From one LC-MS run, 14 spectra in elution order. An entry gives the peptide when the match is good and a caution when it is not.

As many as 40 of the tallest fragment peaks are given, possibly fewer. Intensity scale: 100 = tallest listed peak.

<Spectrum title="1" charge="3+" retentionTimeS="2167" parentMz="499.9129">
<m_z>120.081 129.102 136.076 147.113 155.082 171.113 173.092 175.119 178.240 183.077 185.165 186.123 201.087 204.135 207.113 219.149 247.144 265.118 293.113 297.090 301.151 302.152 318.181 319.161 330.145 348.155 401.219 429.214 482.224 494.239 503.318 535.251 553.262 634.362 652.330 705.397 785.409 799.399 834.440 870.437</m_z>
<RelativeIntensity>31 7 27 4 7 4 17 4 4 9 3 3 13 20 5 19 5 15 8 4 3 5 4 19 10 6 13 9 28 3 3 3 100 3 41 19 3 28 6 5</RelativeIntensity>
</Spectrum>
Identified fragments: nothing assigned
Candidates: unassigned

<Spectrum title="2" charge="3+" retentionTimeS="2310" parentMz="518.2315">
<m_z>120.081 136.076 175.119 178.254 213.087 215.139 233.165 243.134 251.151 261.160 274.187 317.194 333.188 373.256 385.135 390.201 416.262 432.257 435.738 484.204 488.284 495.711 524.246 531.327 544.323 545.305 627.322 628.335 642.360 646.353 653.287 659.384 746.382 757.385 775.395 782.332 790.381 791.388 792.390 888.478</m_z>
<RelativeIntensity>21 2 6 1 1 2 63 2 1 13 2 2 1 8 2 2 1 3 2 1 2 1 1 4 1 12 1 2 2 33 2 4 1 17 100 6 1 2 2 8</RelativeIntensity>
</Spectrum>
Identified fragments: 175.119 = y1 +R, 317.194 = y3 +AA, 416.262 = y4 +V, 544.323 = y5 +Q, 746.382 = y7 +SD
Candidates:
* DTEDMAAASDQVAAR as its M+2 isotope | 80%

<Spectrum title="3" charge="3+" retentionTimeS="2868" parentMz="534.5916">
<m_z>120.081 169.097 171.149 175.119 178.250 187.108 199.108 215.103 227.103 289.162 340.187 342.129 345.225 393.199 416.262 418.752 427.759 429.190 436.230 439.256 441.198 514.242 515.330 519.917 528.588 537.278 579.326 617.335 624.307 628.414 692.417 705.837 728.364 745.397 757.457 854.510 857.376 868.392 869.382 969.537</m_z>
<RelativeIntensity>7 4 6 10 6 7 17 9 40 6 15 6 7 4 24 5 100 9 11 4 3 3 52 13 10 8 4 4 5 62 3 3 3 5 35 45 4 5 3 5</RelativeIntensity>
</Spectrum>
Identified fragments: 175.119 = y1 +R, 617.335 = y6, 745.397 = y7 +Q, 857.376 = b7, 728.364 = y7-NH3, 528.588 = prec-H2O 3+, 120.081 = immonium F
Candidates:
* FTQLITDQGGQVTR plus a calcium ion in place of two protons (+37.947 Da), site not determined | 25%

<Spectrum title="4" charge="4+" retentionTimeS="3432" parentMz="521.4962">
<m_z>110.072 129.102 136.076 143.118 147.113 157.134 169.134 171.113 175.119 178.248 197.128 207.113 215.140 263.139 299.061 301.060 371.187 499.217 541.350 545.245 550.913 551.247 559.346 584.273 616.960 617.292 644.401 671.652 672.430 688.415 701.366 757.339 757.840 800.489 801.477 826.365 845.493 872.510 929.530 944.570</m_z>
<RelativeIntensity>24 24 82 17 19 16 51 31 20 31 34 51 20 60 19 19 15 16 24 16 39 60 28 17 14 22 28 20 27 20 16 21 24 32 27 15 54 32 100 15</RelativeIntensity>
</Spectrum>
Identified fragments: nothing assigned
Candidates: none found

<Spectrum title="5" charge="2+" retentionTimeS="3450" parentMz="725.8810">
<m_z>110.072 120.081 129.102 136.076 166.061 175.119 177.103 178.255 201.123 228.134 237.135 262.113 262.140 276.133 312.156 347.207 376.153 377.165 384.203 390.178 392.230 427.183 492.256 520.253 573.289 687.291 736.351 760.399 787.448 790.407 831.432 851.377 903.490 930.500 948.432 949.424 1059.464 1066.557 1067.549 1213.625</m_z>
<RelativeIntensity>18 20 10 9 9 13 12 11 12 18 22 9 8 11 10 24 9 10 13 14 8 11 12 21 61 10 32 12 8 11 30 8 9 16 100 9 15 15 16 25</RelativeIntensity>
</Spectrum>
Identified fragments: 175.119 = y1 +R, 790.407 = y8, 903.490 = y9 +L, 1066.557 = y10 +Y, 1213.625 = y11 +F, 237.135 = b2 +VH, 384.203 = b3 +F, 110.072 = immonium H, 120.081 = immonium F, 136.076 = immonium Y
Candidates:
* VHFYLGTSEALGR as its M+1 isotope | 90%
Monoisotopic mass: 1448.7412 Da | Bonds covered: 5 of 12 | From protein: Selenocysteine-specific elongation factor (selB, Q46455) | Taxon: Moorella thermoacetica

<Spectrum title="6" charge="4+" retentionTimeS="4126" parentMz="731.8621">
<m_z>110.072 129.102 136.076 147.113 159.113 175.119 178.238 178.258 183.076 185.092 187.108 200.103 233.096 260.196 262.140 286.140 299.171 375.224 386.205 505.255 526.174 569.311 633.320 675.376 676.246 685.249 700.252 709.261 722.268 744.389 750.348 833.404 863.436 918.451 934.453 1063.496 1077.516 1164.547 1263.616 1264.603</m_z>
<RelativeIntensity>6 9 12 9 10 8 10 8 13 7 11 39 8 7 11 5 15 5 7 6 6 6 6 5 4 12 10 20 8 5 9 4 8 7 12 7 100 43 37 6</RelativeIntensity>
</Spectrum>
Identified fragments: 147.113 = y1 +K, 260.196 = y2 +L, 375.224 = y3 +D, 569.311 = y5 +HG, 918.451 = y7 +WY, 505.255 = b9 2+, 129.102 = y1-H2O, 233.096 = a2, 110.072 = immonium H, 136.076 = immonium Y
Candidates:
* EMATTKPLHVIYGASNYQWYHGDLK as its M+2 isotope | 70%
* EMATTKPLHVIYGASN[Deamidated]YQWYHGDLK as its M+1 isotope | 10%
The extra dalton could be deamidation or an isotope peak.

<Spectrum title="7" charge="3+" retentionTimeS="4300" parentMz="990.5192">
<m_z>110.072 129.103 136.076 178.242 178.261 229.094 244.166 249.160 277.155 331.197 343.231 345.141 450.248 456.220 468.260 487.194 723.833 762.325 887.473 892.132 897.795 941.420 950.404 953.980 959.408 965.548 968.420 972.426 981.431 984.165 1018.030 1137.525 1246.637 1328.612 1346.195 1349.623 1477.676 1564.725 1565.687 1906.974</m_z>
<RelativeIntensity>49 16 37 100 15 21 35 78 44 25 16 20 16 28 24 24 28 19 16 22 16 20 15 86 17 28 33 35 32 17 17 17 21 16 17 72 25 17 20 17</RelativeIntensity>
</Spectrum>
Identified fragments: 244.166 = y2 +PK, 331.197 = y3 +S, 468.260 = y4 +H, 965.548 = y9, 1906.974 = y18, 953.980 = y18 2+, 1018.030 = y19 2+ +K, 1246.637 = y23 2+, 1346.195 = y25 2+ +AQ, 897.795 = y25 3+, 277.155 = b2 +YI, 129.103 = y1-H2O, 450.248 = y4-H2O, 249.160 = a2, 984.165 = prec-NH3 3+, 345.141 = internal-TNE, 487.194 = internal-HYAD, 110.072 = immonium H, 136.076 = immonium Y
Candidates:
* YIAQTNELKPGGTSIEHYADVLVHSPK as its M+2 isotope | 90%
Monoisotopic mass: 2966.5138 Da | Bonds covered: 8 of 26 | From protein: Uncharacterized protein (Moth_0366, Q2RLI9) | Taxon: Moorella thermoacetica

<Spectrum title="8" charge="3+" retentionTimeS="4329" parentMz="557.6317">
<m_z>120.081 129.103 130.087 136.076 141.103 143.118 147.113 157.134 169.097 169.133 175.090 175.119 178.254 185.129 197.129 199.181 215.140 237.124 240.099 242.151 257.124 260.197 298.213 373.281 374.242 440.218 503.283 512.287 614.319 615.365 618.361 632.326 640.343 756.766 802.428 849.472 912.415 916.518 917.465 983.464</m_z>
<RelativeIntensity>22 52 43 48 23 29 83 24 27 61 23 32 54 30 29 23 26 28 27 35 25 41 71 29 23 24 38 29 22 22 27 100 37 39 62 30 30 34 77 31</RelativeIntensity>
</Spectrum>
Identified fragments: 147.113 = y1 +K, 374.242 = y3 +QV, 503.283 = y4 +E, 632.326 = y5 +E, 802.428 = y7 +GL, 917.465 = y8 +D, 512.287 = b5, 640.343 = b6 +Q, 129.103 = y1-H2O, 130.087 = y1-NH3, 614.319 = y5-H2O
Candidates:
* AAIQQQLDGLEEQVK as its M+1 isotope | 99%
Monoisotopic mass: 1668.8683 Da | Bonds covered: 8 of 14 | From protein: Phage shock protein A, PspA (Moth_0716, Q2RKK5) | Taxon: Moorella thermoacetica

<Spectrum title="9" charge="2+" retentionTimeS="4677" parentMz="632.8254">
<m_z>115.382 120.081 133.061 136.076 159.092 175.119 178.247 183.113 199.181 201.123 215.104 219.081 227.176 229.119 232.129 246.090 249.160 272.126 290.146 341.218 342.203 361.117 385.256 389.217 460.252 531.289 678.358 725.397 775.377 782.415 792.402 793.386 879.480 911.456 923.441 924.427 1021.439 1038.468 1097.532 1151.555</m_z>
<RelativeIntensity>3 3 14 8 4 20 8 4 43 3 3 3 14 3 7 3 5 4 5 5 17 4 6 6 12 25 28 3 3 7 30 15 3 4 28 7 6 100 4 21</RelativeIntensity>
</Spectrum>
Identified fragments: 175.119 = y1 +R, 290.146 = y2 +D, 389.217 = y3 +V, 460.252 = y4 +A, 531.289 = y5 +A, 678.358 = y6 +F, 792.402 = y7 +N, 923.441 = y8 +M, 1038.468 = y9 +N[Deamidated], 1151.555 = y10 +L, 227.176 = b2 +IL, 342.203 = b3 +N[Deamidated], 775.377 = y7-NH3, 1021.439 = y9-NH3, 199.181 = a2, 201.123 = internal-LN[Deamidated]-CO, 215.104 = internal-VD, 229.119 = internal-LN[Deamidated], 246.090 = internal-MN, 361.117 = internal-N[Deamidated]MN, 120.081 = immonium F
Candidates:
* ILN[Deamidated]MNFAAVDR | 70%
* ILNMN[Deamidated]FAAVDR | 30%
These differ only in where the modification sits.
From protein: Pyruvate:ferredoxin oxidoreductase (Moth_0064, Q2RMD6) | Taxon: Moorella thermoacetica

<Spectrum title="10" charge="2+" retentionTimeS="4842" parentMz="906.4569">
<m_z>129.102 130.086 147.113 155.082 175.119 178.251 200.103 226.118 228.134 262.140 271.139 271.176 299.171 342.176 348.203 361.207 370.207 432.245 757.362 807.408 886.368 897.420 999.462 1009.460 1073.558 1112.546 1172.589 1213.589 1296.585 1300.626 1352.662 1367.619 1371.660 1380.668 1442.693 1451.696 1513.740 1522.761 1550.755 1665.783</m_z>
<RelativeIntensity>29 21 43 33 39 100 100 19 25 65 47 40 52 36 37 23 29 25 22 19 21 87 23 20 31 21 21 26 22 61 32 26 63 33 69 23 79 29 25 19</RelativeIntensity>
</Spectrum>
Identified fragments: 147.113 = y1 +K, 262.140 = y2 +D, 361.207 = y3 +V, 432.245 = y4 +A, 886.368 = y8, 999.462 = y9 +L, 1112.546 = y10 +I, 1213.589 = y11 +T, 1300.626 = y12 +S, 1371.660 = y13 +A, 1442.693 = y14 +A, 1513.740 = y15 +A, 757.362 = y15 2+, 200.103 = b3 +GAA, 299.171 = b4 +V, 370.207 = b5 +A, 1380.668 = b15, 1451.696 = b16 +A, 1550.755 = b17 +V, 1665.783 = b18 +D, 129.102 = y1-H2O, 130.086 = y1-NH3, 271.176 = a4, 1352.662 = a15, 1522.761 = a17
Candidates:
* GAAVAAASTILSESEAVDK with a sodium ion in place of a proton (+21.982 Da); the site is not settled | 90%

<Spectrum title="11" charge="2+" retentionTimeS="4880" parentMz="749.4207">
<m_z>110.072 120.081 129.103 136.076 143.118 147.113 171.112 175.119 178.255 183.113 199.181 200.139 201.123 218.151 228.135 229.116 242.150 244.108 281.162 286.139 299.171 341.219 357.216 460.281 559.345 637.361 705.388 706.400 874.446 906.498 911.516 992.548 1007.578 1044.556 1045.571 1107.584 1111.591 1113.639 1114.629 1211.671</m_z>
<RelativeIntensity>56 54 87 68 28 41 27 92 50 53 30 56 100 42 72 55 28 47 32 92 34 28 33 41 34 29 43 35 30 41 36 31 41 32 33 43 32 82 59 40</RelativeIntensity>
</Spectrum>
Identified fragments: 147.113 = y1 +K, 218.151 = y2 +A, 460.281 = y4 +EI, 559.345 = y5 +V, 1113.639 = y10, 229.116 = b2 +N[Deamidated]L, 286.139 = b3 +G, 129.103 = y1-H2O, 200.139 = y2-H2O, 911.516 = y8-NH3, 201.123 = a2, 341.219 = internal-QLV
Candidates:
* N[Deamidated]LGVGQQQLVEIAK | 95%
Monoisotopic mass: 1496.8199 Da | Mass error: +4.7 ppm | Bonds covered: 7 of 13 | From protein: Xylose import ATP-binding protein XylG (xylG, Q2RGX2) | Taxon: Moorella thermoacetica

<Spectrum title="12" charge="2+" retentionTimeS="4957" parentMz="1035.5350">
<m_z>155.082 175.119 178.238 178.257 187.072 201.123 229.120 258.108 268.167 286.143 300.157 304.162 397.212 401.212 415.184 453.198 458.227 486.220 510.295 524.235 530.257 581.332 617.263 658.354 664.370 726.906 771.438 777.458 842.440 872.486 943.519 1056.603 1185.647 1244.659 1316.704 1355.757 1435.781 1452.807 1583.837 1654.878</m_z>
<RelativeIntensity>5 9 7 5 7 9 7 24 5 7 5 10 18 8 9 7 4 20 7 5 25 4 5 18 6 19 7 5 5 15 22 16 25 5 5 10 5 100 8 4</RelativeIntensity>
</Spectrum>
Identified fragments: 175.119 = y1 +R, 304.162 = y2 +E, 530.257 = y4 +PE, 658.354 = y5 +K, 771.438 = y6 +I, 872.486 = y7 +T, 943.519 = y8 +A, 1056.603 = y9 +I, 1185.647 = y10 +E, 1355.757 = y12 +GI, 1452.807 = y13 +P, 726.906 = y13 2+, 1583.837 = y14 +M, 1654.878 = y15 +A, 229.120 = b2 +DL, 286.143 = b3 +G, 415.184 = b4 +E, 486.220 = b5 +A, 617.263 = b6 +M, 1435.781 = y13-NH3, 201.123 = a2, 458.227 = a5, 155.082 = internal-PG, 187.072 = internal-GE, 258.108 = internal-GEA, 268.167 = internal-PGI, 300.157 = internal-LGE, 397.212 = internal-PGIE, 510.295 = internal-PGIEI, 581.332 = internal-PGIEIA
Candidates:
* DLGEAMPGIEIATIKPEER as its M+1 isotope | 50%
* DLGEAMPGLEIATIKPEER as its M+1 isotope | 50%
Mass alone cannot separate the I and L versions.

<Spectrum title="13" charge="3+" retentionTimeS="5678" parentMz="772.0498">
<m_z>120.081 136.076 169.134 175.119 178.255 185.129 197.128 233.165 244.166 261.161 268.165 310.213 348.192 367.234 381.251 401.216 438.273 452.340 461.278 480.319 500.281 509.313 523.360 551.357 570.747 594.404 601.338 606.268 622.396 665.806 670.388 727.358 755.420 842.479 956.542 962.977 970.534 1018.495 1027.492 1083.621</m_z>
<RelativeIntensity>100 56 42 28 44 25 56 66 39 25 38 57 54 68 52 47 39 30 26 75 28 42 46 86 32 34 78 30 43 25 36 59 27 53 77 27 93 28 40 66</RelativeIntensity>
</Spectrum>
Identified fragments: 244.166 = y2 +PK, 956.542 = y10, 962.977 = y20 2+, 1027.492 = y21 2+ +E, 261.161 = b2 +FL, 1018.495 = y21-H2O 2+, 233.165 = a2, 120.081 = immonium F
Candidates:
* FLEGGEVEIGAAFPAGTIATTPK + a calcium ion in place of two protons (+37.947 Da) (site open) | 40%

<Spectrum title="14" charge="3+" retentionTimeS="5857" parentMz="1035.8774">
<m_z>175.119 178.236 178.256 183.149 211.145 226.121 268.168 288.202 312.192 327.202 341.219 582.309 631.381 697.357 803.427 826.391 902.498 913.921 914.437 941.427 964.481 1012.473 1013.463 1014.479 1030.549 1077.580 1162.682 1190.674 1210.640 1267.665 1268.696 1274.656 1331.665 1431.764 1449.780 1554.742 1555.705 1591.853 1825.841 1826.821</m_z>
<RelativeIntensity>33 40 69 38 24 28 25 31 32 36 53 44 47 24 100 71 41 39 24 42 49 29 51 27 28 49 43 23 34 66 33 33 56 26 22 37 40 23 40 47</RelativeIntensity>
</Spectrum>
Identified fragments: 175.119 = y1 +R, 288.202 = y2 +I, 631.381 = y5 +TIE, 803.427 = y7 +GD, 902.498 = y8 +V, 1030.549 = y9 +Q, 1274.656 = y11 +PM[Oxidation], 1331.665 = y12 +G, 582.309 = b5, 1077.580 = b10, 1190.674 = b11 +L, 1449.780 = b14 +TGT, 1210.640 = y11-CH4SO, 1267.665 = y12-CH4SO, 1591.853 = y16-CH4SO, 1431.764 = b14-H2O, 226.121 = internal-PAG
Candidates:
* VMTLHPGDLILTGTPAGVGPM[Oxidation]QVGDTIEIR as its M+1 isotope | 90%
Monoisotopic mass: 3103.6046 Da | Bonds covered: 12 of 29 | From protein: 5-carboxymethyl-2-hydroxymuconate delta-isomerase (Moth_1492, Q2RID8) | Taxon: Moorella thermoacetica

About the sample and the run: Taxonomy: Moorella thermoacetica ATCC 39073. Conditions of this sample: strain: ATCC 39073. Digestion was done with trypsin. Spectra from Orbitrap Fusion Lumos, fragmentation method HCD.